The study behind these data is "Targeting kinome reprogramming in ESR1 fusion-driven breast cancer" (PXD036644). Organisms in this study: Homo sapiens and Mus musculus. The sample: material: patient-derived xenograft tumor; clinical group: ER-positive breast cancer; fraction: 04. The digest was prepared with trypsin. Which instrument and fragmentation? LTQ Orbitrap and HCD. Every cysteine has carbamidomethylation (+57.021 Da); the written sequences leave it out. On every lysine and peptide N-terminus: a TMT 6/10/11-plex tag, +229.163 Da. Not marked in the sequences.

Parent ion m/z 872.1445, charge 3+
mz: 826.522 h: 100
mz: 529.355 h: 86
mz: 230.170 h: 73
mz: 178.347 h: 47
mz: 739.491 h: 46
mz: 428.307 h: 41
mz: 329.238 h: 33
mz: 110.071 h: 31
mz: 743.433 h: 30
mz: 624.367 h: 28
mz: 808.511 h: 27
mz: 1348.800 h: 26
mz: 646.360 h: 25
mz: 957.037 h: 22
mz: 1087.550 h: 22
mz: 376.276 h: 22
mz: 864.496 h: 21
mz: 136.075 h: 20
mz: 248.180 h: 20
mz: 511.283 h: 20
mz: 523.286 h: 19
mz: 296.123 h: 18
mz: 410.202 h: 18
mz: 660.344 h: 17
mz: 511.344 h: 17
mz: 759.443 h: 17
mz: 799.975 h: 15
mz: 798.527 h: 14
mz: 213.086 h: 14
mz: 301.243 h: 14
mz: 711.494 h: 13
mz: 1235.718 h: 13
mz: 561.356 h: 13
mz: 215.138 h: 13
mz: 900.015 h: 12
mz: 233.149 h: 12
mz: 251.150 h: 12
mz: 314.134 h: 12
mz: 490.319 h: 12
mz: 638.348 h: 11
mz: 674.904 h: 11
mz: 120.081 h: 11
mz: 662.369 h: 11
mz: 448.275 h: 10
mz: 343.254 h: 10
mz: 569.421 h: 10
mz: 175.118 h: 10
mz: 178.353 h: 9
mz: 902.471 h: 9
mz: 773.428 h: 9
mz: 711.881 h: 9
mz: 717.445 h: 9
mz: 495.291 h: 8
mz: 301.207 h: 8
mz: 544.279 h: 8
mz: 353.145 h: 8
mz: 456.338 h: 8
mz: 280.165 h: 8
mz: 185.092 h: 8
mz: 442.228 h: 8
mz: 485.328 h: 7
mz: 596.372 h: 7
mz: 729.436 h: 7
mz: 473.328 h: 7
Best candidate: VVTPLSPPTNLHLEANPDTGVLT, 99%
Mods: only the fixed ones | Chemical formula: C114[13C]4H193N28[15N]O37 | Error: -3.8 ppm | Matched intensity: 63% | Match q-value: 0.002 | Observed mass: 2613.412 Da | Termini: one end was not made by the enzyme | Stretches of unproven order: P4-L5, P7-N10, P17-V21, L22-T23
Annotated peaks: 826.52 (b6), 529.36 (b3), 230.17 (cleaved tag), 739.49 (b5), 428.31 (b2), 329.24 (b1), 110.07 (imm. H), 743.43 (b12^2), 808.51 (b6-18), 1348.80 (b11), 957.04 (b16^2), 864.50 (b14^2), 523.29 (internal PPTNL), 296.12 (internal PDT-18), 410.20 (internal PPTN), 660.34 (internal PPTNLH), 511.34 (b3-18), 799.98 (b13^2), 798.53 (a6), 213.09 (internal PD), 301.24 (a1), 711.49 (a5), 1235.72 (b10), 215.14 (y2-18), 900.02 (b15^2), 233.15 (y2), 251.15 (internal LH), 314.13 (internal PDT), 185.09 (internal SP)